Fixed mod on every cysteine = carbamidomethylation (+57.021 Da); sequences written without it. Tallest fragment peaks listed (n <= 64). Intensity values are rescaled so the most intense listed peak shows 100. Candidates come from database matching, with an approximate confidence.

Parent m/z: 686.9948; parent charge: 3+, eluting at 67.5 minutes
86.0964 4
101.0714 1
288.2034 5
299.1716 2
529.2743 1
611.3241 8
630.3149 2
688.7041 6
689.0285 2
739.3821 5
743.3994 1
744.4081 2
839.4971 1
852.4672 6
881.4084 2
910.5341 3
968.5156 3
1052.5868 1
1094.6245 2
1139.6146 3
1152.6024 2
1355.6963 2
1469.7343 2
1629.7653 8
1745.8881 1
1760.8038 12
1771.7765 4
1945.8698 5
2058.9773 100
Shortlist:
- IGQM(+15.99)CNSESALLQHADLR, 0.90
Modifications: oxidation on M4 | Precursor error: +0.2 ppm | Explained intensity: 77% | Backbone bonds with an ion: 6 of 17 | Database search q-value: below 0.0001 | Neutral mass: 2057.963 Da | Residues the ladder does not order: G2-Q3, M4-L11, H14-D16, L17-R18
Fragment ions:
86.0964 4 immonium L/I
101.0714 1 immonium Q
288.2034 5 y2+
299.1716 2 b3+
529.2743 1 n/a
611.3241 8 y5+
630.3149 2 n/a
688.7041 6 n/a
689.0285 2 n/a
739.3821 5 y6+
743.3994 1 n/a
744.4081 2 n/a
839.4971 1 n/a
852.4672 6 y7+
881.4084 2 n/a
910.5341 3 n/a
968.5156 3 n/a
1052.5868 1 n/a
1094.6245 2 n/a
1139.6146 3 n/a
1152.6024 2 n/a
1355.6963 2 n/a
1469.7343 2 n/a
1629.7653 8 n/a
1745.8881 1 n/a
1760.8038 12 y15+
1771.7765 4 b16+
1945.8698 5 y17+
2058.9773 100 p+

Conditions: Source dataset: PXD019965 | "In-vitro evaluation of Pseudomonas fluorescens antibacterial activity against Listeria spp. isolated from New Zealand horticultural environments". Sample species: Pseudomonas fluorescens. Recorded for this sample: material: cells; medium: BHI broth; time: 24 h growth; extract: whole-cell lysate, tryptic digest. The proteins underwent trypsin digestion. Acquisition instrument: TripleTOF 6600.